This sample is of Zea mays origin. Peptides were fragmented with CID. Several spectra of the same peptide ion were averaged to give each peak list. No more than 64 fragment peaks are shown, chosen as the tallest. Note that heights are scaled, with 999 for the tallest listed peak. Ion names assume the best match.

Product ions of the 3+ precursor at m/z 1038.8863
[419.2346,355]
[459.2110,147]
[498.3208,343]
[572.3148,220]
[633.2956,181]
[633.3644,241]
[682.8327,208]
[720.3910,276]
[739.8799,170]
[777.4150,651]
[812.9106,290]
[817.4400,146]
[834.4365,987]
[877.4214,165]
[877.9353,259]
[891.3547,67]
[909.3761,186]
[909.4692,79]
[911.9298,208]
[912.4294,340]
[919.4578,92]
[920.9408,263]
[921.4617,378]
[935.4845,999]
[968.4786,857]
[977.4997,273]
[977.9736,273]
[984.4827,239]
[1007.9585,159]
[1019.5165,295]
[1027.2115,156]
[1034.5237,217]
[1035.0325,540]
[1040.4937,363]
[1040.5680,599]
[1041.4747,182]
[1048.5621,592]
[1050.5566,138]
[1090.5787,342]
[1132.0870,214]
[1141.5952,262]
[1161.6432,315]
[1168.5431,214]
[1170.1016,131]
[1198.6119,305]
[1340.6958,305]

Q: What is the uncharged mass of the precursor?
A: (m/z − 1.00728) × 3 = 3113.637 Da.

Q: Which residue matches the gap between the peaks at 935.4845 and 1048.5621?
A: Observed difference: 113.0776. Matching residue: leucine or isoleucine (L/I). Residue mass: 113.0841.

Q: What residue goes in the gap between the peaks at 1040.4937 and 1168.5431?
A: Taking the difference yields 128.0494, in agreement with glutamine (Q), residue mass 128.0586.

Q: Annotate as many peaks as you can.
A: [(419.2346, "y3"), (572.3148, "y11-H2O^2+"), (633.2956, "b11^2+"), (633.3644, "y5"), (682.8327, "b12^2+"), (720.3910, "y6"), (777.4150, "y7"), (812.9106, "b14^2+"), (834.4365, "y8"), (877.4214, "b15^2+"), (877.9353, "b15^2+ iso1"), (909.3761, "b8-H2O"), (911.9298, "b16-H2O^2+"), (912.4294, "b16-NH3^2+"), (920.9408, "b16^2+"), (935.4845, "y9"), (968.4786, "b17-H2O^2+"), (977.4997, "b17^2+"), (1040.4937, "b9"), (1048.5621, "y10"), (1090.5787, "b19^2+"), (1132.0870, "b20-H2O^2+"), (1161.6432, "y11"), (1168.5431, "b10")]

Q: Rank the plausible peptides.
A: AVQAC[+57.0215]HPYLQPVLFESIILTGGSTLFPR
How sure: high, 99%
Other possibilities: none found

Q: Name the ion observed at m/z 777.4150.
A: You are looking at y7 at m/z 777.4150, which corresponds to the last 7 residues (GSTLFPR), charge 1+.

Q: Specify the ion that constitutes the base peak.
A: Ion y9 is the peak at m/z 935.4845: the last 9 residues (TGGSTLFPR), charge 1+.

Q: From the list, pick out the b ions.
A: b9, b10, b11, b12, b14, b15, b16, b17 and b19.